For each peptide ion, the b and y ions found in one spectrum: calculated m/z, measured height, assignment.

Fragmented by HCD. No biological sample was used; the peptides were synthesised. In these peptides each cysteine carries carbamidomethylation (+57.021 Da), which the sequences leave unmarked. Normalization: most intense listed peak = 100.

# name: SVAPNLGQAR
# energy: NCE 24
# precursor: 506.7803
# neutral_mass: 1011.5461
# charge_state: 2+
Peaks
826.4530 29 y8
755.4158 56 y7
658.3631 7 y6
582.3246 2 b6
544.3202 4 y5
431.2361 12 y4
413.7301 69 y8^2
378.2116 100 y7^2
258.1448 20 b3
187.1077 30 b2

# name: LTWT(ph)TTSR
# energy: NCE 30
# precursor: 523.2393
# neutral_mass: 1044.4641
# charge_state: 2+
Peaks
932.3873 63 y7
831.3397 67 y6
645.2604 39 y5
466.6973 58 y7^2
464.2463 100 y4
416.1735 92 y6^2
363.1987 58 y3
262.1510 22 y2
215.1390 100 b2
175.1190 19 y1

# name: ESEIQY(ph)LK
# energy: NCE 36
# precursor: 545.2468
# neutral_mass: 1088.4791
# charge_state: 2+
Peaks
960.4438 6 y7
873.4117 7 y6
744.3691 58 y5
631.2851 57 y4
503.2265 100 y3
372.6882 4 y5^2
346.1245 9 b3
260.1969 34 y2
217.0819 19 b2
147.1128 48 y1

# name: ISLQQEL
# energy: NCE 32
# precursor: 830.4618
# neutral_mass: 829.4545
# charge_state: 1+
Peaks
699.3672 12 b6
630.3457 10 y5
570.3246 36 b5
517.2617 22 y4
442.2660 54 b4
389.2031 41 y3
314.2074 14 b3
261.1445 19 y2
201.1234 100 b2
132.1019 56 y1

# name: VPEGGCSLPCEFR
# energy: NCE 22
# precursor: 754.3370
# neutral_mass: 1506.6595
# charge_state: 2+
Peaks
1408.5984 1 y12
1311.5457 11 y11
1186.4867 4 b11
1182.5031 11 y10
1125.4816 4 y9
1068.4601 4 y8
908.4294 8 y7
821.3975 5 y6
800.3607 20 b8
708.3134 44 y5
704.8029 100 y12^2
687.2767 1 b7
656.2764 4 y11^2
600.2446 5 b6
440.2140 3 b5
383.1925 1 b4
326.1711 8 b3
322.1874 7 y2
197.1284 6 b2
175.1190 3 y1

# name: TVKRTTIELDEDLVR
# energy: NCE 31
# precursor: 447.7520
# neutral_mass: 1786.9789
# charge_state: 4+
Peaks
1157.6525 1 b10
1042.6255 2 b9
929.5414 13 b8
800.4988 7 b7
746.3679 6 y6
701.3646 15 b12^2
687.4148 4 b6
643.8512 6 b11^2
631.3409 20 y5
579.3299 69 b10^2
521.8164 27 b9^2
502.2984 74 y4
465.2744 45 b8^2
400.7531 12 b7^2
387.2714 80 y3
344.2110 2 b6^2
274.1874 100 y2
251.6528 2 y4^2
201.1234 28 b2
194.1394 8 y3^2
175.1190 53 y1

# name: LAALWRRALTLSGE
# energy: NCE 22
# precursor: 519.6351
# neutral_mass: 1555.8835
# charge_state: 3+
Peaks
722.4070 20 y13^2
705.4224 86 b13^2
686.8884 40 y12^2
676.9117 100 b12^2
651.3699 4 y11^2
633.3957 44 b11^2
594.8278 2 y10^2
576.8536 5 b10^2
526.3298 1 b9^2
292.1139 8 y3
205.0819 30 y2
185.1284 8 b2
148.0604 26 y1

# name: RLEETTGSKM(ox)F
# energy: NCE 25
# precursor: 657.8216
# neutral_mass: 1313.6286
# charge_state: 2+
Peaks
1002.5214 100 b9
916.4081 2 y8
874.4265 23 b8
787.3945 11 b7
730.3730 8 b6
686.3178 3 y6
629.3253 6 b5
585.2701 4 y5
575.2820 36 b10^2
528.2776 7 b4
501.7644 3 b9^2
441.2166 6 y3
399.2350 4 b3
313.1216 38 y2
166.0863 2 y1

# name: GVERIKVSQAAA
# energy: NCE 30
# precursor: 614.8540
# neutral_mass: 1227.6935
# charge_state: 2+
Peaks
997.5789 18 b9
869.5203 12 b8
782.4883 53 b7
683.4199 47 b6
586.3433 6 y11^2
570.3302 100 b11^2
555.3250 41 b5
534.8116 76 b10^2
499.2931 18 b9^2
447.2198 12 y5
442.2408 24 b4
435.2638 6 b8^2
232.1292 12 y3
161.0921 18 y2
157.0972 12 b2

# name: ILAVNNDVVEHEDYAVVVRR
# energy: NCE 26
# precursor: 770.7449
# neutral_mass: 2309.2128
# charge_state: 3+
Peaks
1099.0717 10 y19^2
1042.5297 100 y18^2
1007.0110 42 y17^2
990.5073 1 b18^2
957.4769 76 y16^2
900.4554 22 y15^2
862.5258 6 y7
843.4339 9 y14^2
785.9205 14 y13^2
736.3862 10 y12^2
686.8521 6 y11^2
622.3307 8 y10^2
511.3239 2 b5
431.7665 3 y7^2
397.2809 2 b4
298.2125 30 b3
227.1754 40 b2
175.1190 4 y1

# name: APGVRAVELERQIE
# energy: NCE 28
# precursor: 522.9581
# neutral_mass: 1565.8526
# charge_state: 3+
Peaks
916.4734 3 y7
787.4308 8 y6
780.4363 5 b8
748.4150 38 y13^2
710.4070 19 b13^2
699.8886 100 y12^2
674.3468 11 y5
671.3779 5 y11^2
653.8649 19 b12^2
621.8437 3 y10^2
589.8356 3 b11^2
545.3042 5 y4
394.2191 5 y6^2
390.7218 11 b8^2
326.2005 5 b7^2
261.1445 5 y2
169.0972 19 b2
148.0604 30 y1

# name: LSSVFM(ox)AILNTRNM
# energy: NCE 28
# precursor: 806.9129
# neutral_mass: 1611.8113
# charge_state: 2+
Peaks
1412.7025 6 y12
1349.7246 15 b12
1325.6704 6 y11
1226.6021 54 y10
1079.5336 46 y9
932.4982 71 y8
865.4488 10 b8
861.4611 45 y7
752.3647 19 b7
750.3709 9 y13^2
748.3770 100 y6
732.3874 14 b13^2
675.3659 80 b12^2
663.3389 10 y11^2
635.2930 58 y5
613.8046 22 y10^2
521.2501 21 y4
420.2024 21 y3
387.2238 7 b4
288.1554 8 b3
264.1013 11 y2
201.1234 11 b2
150.0583 10 y1

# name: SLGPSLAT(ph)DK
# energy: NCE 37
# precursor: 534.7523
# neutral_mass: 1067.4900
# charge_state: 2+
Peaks
868.3812 54 y8
811.3597 12 y7
714.3069 32 y6
627.2750 17 y5
514.1909 10 y4
443.1537 8 y3
406.1835 12 y7^2
355.1976 19 b4
262.1397 28 y2
258.1448 35 b3
201.1234 100 b2
147.1128 69 y1

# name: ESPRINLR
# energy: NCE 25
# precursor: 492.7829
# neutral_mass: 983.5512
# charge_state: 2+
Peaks
810.4468 12 b7
697.3628 2 b6
515.3300 5 y4
470.2358 3 b4
428.2616 100 y7^2
402.2459 6 y3
384.7456 11 y6^2
288.2030 2 y2
217.0819 4 b2
175.1190 19 y1